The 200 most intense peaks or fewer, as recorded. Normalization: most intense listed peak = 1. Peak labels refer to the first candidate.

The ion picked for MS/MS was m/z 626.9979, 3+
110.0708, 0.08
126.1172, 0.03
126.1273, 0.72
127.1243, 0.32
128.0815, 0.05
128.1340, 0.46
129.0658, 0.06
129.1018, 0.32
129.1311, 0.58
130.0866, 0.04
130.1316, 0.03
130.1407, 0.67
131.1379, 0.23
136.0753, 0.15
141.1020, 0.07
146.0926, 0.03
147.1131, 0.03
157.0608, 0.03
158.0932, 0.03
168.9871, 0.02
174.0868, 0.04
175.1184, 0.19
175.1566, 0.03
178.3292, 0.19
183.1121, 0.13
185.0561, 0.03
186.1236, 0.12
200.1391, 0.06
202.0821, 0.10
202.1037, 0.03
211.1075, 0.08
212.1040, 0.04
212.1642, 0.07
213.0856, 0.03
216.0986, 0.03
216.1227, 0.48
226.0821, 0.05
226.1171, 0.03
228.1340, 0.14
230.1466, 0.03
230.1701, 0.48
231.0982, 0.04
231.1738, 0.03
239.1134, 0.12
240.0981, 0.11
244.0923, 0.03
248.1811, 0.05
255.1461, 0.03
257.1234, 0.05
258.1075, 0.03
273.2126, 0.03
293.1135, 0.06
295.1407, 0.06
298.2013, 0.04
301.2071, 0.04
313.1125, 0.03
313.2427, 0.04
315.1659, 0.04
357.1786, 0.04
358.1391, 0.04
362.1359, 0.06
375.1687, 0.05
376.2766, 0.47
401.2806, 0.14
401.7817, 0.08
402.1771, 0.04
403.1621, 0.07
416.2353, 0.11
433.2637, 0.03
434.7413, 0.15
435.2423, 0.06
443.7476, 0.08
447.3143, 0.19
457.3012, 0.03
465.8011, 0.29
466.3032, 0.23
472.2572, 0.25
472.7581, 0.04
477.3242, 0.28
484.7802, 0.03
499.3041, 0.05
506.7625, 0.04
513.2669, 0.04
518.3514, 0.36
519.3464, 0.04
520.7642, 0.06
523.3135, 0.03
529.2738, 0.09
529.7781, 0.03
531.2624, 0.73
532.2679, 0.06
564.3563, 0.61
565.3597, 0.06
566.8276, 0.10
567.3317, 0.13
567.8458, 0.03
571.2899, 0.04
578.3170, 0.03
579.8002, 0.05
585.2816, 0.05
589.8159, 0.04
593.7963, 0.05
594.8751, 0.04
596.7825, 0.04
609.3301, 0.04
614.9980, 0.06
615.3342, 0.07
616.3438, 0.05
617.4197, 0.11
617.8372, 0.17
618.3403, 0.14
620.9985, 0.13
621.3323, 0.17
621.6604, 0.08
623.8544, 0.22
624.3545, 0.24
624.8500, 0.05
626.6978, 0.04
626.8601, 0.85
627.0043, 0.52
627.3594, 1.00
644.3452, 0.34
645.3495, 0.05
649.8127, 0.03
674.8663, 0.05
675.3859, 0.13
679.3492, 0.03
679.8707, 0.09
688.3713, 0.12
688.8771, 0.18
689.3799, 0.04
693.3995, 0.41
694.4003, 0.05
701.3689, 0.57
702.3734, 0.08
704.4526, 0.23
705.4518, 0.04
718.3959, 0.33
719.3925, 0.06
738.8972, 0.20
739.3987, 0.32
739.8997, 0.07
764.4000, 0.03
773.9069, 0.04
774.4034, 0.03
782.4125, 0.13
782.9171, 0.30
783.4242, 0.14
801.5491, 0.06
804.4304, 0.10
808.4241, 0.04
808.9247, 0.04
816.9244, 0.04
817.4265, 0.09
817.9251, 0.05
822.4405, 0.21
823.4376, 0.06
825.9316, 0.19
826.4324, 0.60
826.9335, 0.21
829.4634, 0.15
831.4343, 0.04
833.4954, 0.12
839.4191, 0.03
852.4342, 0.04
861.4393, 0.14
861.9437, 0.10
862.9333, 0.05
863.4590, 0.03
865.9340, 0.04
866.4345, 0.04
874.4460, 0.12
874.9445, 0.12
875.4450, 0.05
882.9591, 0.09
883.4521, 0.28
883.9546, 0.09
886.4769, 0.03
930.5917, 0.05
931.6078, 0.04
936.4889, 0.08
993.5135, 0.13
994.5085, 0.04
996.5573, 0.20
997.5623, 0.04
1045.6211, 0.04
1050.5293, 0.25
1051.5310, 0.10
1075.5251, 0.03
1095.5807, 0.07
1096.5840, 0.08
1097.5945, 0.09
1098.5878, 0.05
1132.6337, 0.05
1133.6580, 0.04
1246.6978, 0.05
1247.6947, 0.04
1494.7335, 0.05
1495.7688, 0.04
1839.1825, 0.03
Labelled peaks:
376.2766  y1 +K[TMT6plex]
477.3242  y2 +T
564.3563  y3 +S
693.3995  y4 +E
822.4405  y5 +E
936.4889  y6 +N
993.5135  y7 +G
1050.5293  y8 +G
829.4634  b6
886.4769  b7 +G
443.7476  b7²⁺
472.2572  b8²⁺ +G
529.2738  b9²⁺ +N
593.7963  b10²⁺ +E
675.3859  y4-H2O
804.4304  y5-H2O
434.7413  b7-H2O²⁺
520.7642  b9-NH3²⁺
585.2816  b10-NH3²⁺
649.8127  b11-NH3²⁺
620.9985  parent-H2O³⁺
627.0043  parent³⁺
358.1391  GGNE internal
230.1701  whole tag
126.1172  reporter
126.1273  reporter
127.1243  reporter
128.1340  reporter
129.1311  reporter
130.1316  reporter
130.1407  reporter
131.1379  reporter
231.1738  whole tag+i
435.2423  b7-H2O²⁺+i
472.7581  b8²⁺+i
529.7781  b9²⁺+i
565.3597  y3+i
621.3323  parent-H2O³⁺+i
694.4003  y4+i
823.4376  y5+i
994.5085  y7+i
1051.5310  y8+i
Candidate peptides:
  ADDLGK[TMT6plex]GGNEESTK[TMT6plex] [firm, 99%]
Molecular formula: C72[13C]8H133N19[15N]2O30
Explained intensity: 33%
Backbone bonds with an ion: 8 of 13
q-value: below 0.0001
Source protein: Superoxide dismutase [Cu-Zn] (SOD1, P00441)
Location: 124-137
Protein's organism: Homo sapiens
Measured neutral mass: 1877.972 Da
Residues whose order the peaks leave open: A1-K6

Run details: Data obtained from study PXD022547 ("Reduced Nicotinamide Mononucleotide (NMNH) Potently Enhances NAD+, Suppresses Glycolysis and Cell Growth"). Species of origin: Homo sapiens. Recorded for this sample: material: cultured cells. The digestion used trypsin. These are HCD spectra acquired on Orbitrap Fusion Lumos.